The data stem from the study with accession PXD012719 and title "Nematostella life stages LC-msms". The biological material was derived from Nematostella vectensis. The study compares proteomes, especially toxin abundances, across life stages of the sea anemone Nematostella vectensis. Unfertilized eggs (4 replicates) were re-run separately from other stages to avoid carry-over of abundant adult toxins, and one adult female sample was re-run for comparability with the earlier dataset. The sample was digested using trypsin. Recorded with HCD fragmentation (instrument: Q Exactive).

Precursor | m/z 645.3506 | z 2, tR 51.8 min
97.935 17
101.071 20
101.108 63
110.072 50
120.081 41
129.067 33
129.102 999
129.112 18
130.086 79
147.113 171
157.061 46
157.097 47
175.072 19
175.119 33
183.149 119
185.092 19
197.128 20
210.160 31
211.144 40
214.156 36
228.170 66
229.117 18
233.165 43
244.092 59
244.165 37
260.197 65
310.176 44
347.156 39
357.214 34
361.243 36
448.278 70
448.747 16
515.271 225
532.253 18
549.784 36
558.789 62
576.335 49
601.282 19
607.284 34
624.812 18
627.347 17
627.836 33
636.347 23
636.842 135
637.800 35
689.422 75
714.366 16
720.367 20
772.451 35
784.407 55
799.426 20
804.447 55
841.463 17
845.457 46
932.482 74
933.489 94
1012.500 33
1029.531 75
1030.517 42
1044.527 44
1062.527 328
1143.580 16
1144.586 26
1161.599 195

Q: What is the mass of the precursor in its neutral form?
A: The expression (m/z − 1.00728) × 2 evaluates to 1288.687 Da.

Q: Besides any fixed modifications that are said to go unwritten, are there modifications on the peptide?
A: No.

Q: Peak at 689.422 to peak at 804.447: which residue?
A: Here the gap is 115.025, a match for aspartate (D) with its residue mass of 115.027.

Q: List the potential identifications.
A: {"KVEEDIQSTLK": "99%"}

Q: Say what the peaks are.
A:
  101.071 immonium Q
  101.108 a1
  129.102 y1-H2O
  130.086 y1-NH3
  147.113 y1
  210.160 b2-H2O
  211.144 b2-NH3
  228.170 b2
  229.117 int VE
  260.197 y2
  357.214 b3
  361.243 y3
  448.278 y4
  576.335 y5
  601.282 b5
  636.347 prec-H2O++
  636.842 prec-NH3++
  689.422 y6
  714.366 b6
  804.447 y7
  933.489 y8
  1012.500 b9-H2O
  1044.527 y9-H2O
  1062.527 y9
  1143.580 b10
  1161.599 y10